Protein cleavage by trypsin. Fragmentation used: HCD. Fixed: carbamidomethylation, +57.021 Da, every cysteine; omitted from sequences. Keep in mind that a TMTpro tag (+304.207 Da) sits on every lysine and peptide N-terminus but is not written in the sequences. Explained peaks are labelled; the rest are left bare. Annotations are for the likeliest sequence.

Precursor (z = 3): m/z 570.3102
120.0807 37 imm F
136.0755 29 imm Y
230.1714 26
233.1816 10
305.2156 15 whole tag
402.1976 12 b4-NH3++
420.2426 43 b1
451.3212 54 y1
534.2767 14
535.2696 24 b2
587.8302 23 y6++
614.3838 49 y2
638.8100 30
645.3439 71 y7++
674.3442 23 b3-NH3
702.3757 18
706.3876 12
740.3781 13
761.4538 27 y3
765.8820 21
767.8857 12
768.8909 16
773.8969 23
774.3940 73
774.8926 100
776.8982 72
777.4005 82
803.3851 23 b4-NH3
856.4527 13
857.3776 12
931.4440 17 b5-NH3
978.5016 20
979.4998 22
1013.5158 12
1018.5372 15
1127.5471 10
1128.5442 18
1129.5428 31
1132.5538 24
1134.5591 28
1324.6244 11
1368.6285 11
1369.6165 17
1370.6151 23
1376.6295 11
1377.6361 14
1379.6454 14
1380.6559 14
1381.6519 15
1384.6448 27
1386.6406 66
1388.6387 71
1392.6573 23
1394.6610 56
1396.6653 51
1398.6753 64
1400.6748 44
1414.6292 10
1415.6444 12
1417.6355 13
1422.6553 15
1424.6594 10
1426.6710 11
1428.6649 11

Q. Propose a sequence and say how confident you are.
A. DDREQFYK
P(correct): 99%

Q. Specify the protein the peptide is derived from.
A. Ubiquitin-conjugating enzyme E2 G2 (UBE2G2, P60604), residues 146 to 153.